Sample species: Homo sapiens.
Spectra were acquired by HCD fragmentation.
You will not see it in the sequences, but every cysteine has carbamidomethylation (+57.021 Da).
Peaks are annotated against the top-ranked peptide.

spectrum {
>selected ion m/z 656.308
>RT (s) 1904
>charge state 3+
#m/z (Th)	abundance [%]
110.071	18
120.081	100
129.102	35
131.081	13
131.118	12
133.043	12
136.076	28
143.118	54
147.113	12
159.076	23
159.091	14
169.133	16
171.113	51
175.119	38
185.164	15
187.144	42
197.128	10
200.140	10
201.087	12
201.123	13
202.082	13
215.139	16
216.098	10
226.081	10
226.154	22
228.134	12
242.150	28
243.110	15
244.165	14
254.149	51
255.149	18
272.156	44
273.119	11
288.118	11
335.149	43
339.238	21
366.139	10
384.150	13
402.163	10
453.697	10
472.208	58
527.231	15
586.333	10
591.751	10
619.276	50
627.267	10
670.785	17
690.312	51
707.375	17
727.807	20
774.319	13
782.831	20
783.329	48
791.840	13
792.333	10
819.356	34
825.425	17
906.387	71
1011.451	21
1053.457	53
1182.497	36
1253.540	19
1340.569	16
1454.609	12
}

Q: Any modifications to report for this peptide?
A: No reportable modification.

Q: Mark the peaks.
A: 175.119 is y1, 335.149 is y2, 472.208 is y3, 619.276 is y4, 690.312 is y5, 819.356 is y6, 906.387 is y7, 453.697 is y7^2, 1053.457 is y8, 527.231 is y8^2, 1182.497 is y9, 591.751 is y9^2, 1253.540 is y10, 627.267 is y10^2, 1340.569 is y11, 670.785 is y11^2, 1454.609 is y12, 727.807 is y12^2, 791.840 is y13^2, 171.113 is b2, 782.831 is y13-H2O^2, 783.329 is y13-NH3^2, 254.149 is b3-H2O, 143.118 is a2, 244.165 is a3, 131.081 is internal-GT-CO, 159.076 is internal-GT, 187.144 is internal-TL-CO, 197.128 is internal-TL-H2O, 201.087 is internal-AE, 202.082 is internal-NS, 215.139 is internal-TL, 242.150 is internal-LQ, 243.110 is internal-QN, 273.119 is internal-NSA, 288.118 is internal-SAE, 402.163 is internal-NSAE, 110.071 is H immonium, 120.081 is F immonium, 133.043 is C(cam) immonium

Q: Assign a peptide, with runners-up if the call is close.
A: IGTLQNSAEFSEAFHCR 0.99

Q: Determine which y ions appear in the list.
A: y1, y2, y3, y4, y5, y6, y7, y8, y9, y10, y11, y12 and y13.

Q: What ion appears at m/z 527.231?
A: m/z 527.231: y8^2, the last 8 residues (FSEAFHCR), charge 2+.